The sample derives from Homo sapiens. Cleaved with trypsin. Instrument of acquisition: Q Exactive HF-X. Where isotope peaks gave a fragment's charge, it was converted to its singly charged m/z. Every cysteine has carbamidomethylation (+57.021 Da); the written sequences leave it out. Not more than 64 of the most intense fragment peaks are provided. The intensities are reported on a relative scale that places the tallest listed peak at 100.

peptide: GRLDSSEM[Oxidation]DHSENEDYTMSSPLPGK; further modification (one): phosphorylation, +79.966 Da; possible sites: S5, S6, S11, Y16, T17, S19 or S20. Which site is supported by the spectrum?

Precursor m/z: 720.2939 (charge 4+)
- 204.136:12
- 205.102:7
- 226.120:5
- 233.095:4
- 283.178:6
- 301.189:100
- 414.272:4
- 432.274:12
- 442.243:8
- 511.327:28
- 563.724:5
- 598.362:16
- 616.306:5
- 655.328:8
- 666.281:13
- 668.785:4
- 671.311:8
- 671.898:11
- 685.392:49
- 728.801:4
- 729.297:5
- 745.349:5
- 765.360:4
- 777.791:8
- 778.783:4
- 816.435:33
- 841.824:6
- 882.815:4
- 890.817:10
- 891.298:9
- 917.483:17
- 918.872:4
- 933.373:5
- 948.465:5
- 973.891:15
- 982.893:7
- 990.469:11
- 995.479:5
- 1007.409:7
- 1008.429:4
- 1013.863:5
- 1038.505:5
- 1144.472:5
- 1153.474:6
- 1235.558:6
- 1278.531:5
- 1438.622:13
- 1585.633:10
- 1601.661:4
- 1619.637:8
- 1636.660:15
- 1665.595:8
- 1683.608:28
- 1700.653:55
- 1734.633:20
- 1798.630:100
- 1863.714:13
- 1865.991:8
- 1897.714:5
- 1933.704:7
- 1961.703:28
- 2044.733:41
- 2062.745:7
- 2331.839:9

The modification is on S11: GRLDSSEM[Oxidation]DHS[Phospho]ENEDYTMSSPLPGK. For b6 at 616.306, b9 at 1007.409 and b10 at 1144.472, S11 gives a match and placement on S6 gives none. On the basis of b13++ at 777.791, b14 at 1683.608 and b15 at 1798.630, the site that fits is S11, not Y16. The assignment to S11 agrees with b6 at 616.306, b9 at 1007.409 and b10 at 1144.472, while the assignment to S5 does not.

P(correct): 0.99
Fragment annotation:
- y2, 204.136
- int. TM-CO, 205.102
- int. TM, 233.095
- y3-H2O, 283.178
- y3, 301.189
- y4, 414.272
- b4, 442.243
- y5, 511.327
- y6, 598.362
- b6, 616.306
- y7, 685.392
- b13-H3PO4++, 728.801
- b13-H3PO4++ M+1, 729.297
- b7, 745.349
- b13++, 777.791
- y8, 816.435
- b15-H2O++, 890.817
- b15-NH3++, 891.298
- y9, 917.483
- b17-H3PO4++, 982.893
- b9, 1007.409
- b10, 1144.472
- b14-H3PO4, 1585.633
- b14-H2O, 1665.595
- b14, 1683.608
- b15-H3PO4, 1700.653
- b15-CH4SO, 1734.633
- b15, 1798.630
- b16-H3PO4, 1863.714
- a16, 1933.704
- b16, 1961.703
- b17-H2O, 2044.733
- b17, 2062.745